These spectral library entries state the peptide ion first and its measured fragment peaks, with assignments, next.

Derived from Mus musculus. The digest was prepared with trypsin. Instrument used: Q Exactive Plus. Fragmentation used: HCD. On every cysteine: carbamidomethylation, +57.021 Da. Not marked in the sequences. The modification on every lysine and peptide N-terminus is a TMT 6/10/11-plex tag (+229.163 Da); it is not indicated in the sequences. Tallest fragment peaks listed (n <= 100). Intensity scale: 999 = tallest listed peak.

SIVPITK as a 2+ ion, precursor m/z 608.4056
101.07	30	?
110.07	275	?
112.09	18	?
113.07	19	?
120.08	107	?
133.04	53	?
133.09	39	?
136.08	92	?
143.12	45	?
156.12	25	?
157.13	19	?
158.09	66	?
159.13	20	?
167.08	25	?
173.15	54	?
175.12	212	?
175.16	43	?
176.16	66	?
183.15	51	int(PI-CO)
184.11	21	?
186.15	52	?
188.16	77	?
190.06	46	?
197.13	20	int(VP)
205.07	19	?
211.14	34	int(PI)
212.10	65	?
216.04	34	?
226.12	17	?
226.15	20	?
229.17	24	?
230.17	999	cleaved tag
237.12	17	?
248.18	342	?
254.15	35	?
271.18	48	?
273.21	20	?
287.19	33	?
289.21	103	a1
299.19	29	?
299.68	18	?
301.21	23	?
303.22	28	?
312.19	22	int(PIT)
313.24	17	?
315.26	48	?
317.20	435	b1
320.20	19	?
322.21	20	?
329.24	21	?
331.22	30	?
343.25	105	?
344.21	27	?
358.18	23	?
358.23	17	?
376.27	321	y1
400.27	18	?
402.29	221	a2
412.27	68	b2-H2O
414.29	35	?
429.27	20	?
429.30	51	?
430.28	667	b2
433.30	20	?
443.32	20	?
457.30	16	?
458.30	20	?
459.31	17	y2-H2O
471.31	63	?
473.33	23	?
477.32	246	y2
485.28	29	?
499.30	407	?
501.30	335	?
501.36	117	a3
521.25	39	?
529.35	572	b3
531.34	26	?
532.34	28	?
542.35	62	?
550.27	35	?
554.78	74	?
562.35	17	?
590.41	53	y3
599.40	38	precursor-H2O^2
620.31	24	?
643.43	18	?
649.39	20	?
669.45	18	y4-H2O
687.46	806	y4
739.49	43	b5
746.44	103	?
778.34	27	?
786.53	114	y5
840.53	22	b6
899.61	33	y6
986.64	35	?
1057.68	58	?
1058.68	123	?
1061.68	39	?
Confidence in the match: very strong, 99%

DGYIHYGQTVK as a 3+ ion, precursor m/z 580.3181
101.07	21	immonium Q
110.07	999	immonium H
111.07	15	?
136.08	192	immonium Y
166.06	19	?
175.12	13	?
176.16	14	?
186.09	21	int(GQ)
188.16	13	?
193.10	10	int(GY-CO)
212.10	10	?
221.09	16	int(GY)
230.17	180	cleaved tag
238.12	18	?
248.18	20	?
269.12	17	int(GQT-H2O)
273.13	45	int(HY-CO)
273.21	12	?
287.13	11	int(GQT)
301.13	42	int(HY)
340.14	13	?
343.25	28	?
343.72	13	y4-H2O^2
345.20	40	b1
349.15	10	int(YGQ)
376.27	285	y1
394.22	38	?
402.22	94	b2
408.21	165	b5^2
429.26	10	?
432.19	11	?
452.32	12	?
475.34	138	y2
475.75	13	?
480.31	34	?
489.74	18	b6^2
518.26	28	b7^2
526.77	18	?
528.33	15	?
531.30	14	y7^2
537.28	149	a3
565.28	460	b3
576.39	150	y3
582.78	15	?
623.80	15	b9-H2O^2
647.42	15	?
650.37	126	a4
678.36	493	b4
687.42	26	y4-NH3
700.38	26	?
704.45	31	y4
743.45	15	y5-H2O
744.44	22	y5-NH3
761.47	171	y5
787.42	23	a5
815.42	58	b5
924.53	76	y6
Confidence in the match: very strong, 99%

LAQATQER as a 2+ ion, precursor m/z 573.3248
101.07	72	immonium Q
110.07	149	?
112.09	66	immonium R-NH3
115.09	34	?
116.07	50	?
136.08	141	?
156.12	29	?
157.13	37	?
158.09	124	y1-NH3
159.13	38	?
173.15	60	?
175.12	506	y1
175.16	43	?
176.16	87	?
183.15	34	?
186.15	48	?
187.14	208	?
188.16	88	?
197.13	28	?
200.10	54	?
212.10	29	?
215.14	48	?
229.17	33	?
229.19	28	?
230.11	26	?
230.17	999	cleaved tag
241.13	32	?
246.15	40	?
248.18	63	?
262.66	32	?
269.12	52	?
287.13	54	y2-NH3
301.24	44	?
304.16	35	y2
311.17	26	?
315.26	145	a1
320.17	36	?
329.24	54	?
330.01	41	?
331.22	74	?
343.25	194	b1
344.21	26	?
348.71	54	?
354.18	26	?
359.21	144	?
376.27	162	?
386.29	29	a2
397.18	35	?
398.16	33	?
414.29	159	b2
415.25	54	?
431.32	31	?
432.22	28	y3
437.25	30	?
447.31	54	?
451.81	25	?
452.32	33	?
454.27	356	?
463.31	78	?
478.28	39	?
504.33	137	?
506.28	85	?
514.32	26	?
514.35	28	a3
518.27	58	?
533.27	34	y4
541.81	314	?
542.35	226	b3
544.36	53	?
551.31	32	?
560.27	51	?
564.32	34	precursor-H2O^2
585.39	26	a4
604.30	40	y5
613.38	138	b4
615.34	38	?
626.37	136	?
629.34	350	?
641.39	60	?
643.34	52	?
696.42	46	b5-H2O
700.36	27	?
712.43	45	?
713.43	47	?
714.43	89	b5
732.36	26	y6
788.46	62	?
797.47	39	?
803.40	165	y7
825.46	38	b6-NH3
842.49	43	b6
916.48	66	?
971.52	54	?
973.50	26	?
987.51	117	?
987.62	26	?
988.52	255	?
988.62	37	?
989.52	266	?
990.53	275	?
Confidence in the match: very strong, 99%

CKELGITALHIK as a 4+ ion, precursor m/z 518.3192
102.06	29	immonium E
110.07	999	immonium H
111.07	12	?
120.08	116	?
133.09	15	?
136.08	55	?
143.12	22	?
157.13	13	?
157.13	17	?
158.09	12	?
159.09	15	?
160.01	14	?
166.06	19	?
166.09	22	?
167.08	19	?
173.15	15	?
175.12	39	?
175.16	15	?
176.16	19	?
178.13	17	?
188.16	26	?
197.13	15	?
223.15	117	int(LH-CO)
228.10	16	?
230.17	425	cleaved tag
234.12	22	?
248.18	305	?
251.15	86	int(LH)
254.15	21	?
274.19	14	?
301.21	20	?
313.16	13	?
313.71	242	y3^2
331.25	12	?
358.18	17	?
358.23	32	?
359.25	15	y1-NH3
360.23	19	?
370.25	15	y4^2
374.23	29	b2^2
375.27	15	?
376.27	653	y1
386.26	14	?
403.27	12	?
420.92	20	?
424.76	24	?
438.75	96	b3^2
443.32	13	?
452.27	12	?
464.27	22	?
471.31	37	?
473.33	16	?
475.34	14	?
475.94	18	?
481.30	13	?
489.36	596	y2
490.28	15	?
495.29	69	b4^2
509.81	18	?
521.24	35	?
521.63	16	?
523.31	20	?
523.81	336	b5^2
527.97	22	b10^3
540.33	13	?
547.34	19	?
566.35	100	?
579.81	12	?
580.35	195	b6^2
608.86	67	?
616.87	47	?
618.31	15	?
620.31	17	?
621.87	165	b7-H2O^2
626.42	152	y3
628.36	14	?
630.37	25	?
630.87	340	b7^2
638.72	19	?
640.38	14	?
644.37	43	?
646.30	45	?
652.39	69	?
655.93	38	?
657.38	106	b8-H2O^2
665.88	31	?
666.39	353	b8^2
677.39	12	?
677.90	31	?
708.92	40	?
722.42	29	?
722.93	110	b9^2
739.50	17	y4
769.44	13	?
791.44	16	?
1046.60	13	b5
Confidence in the match: very strong, 99%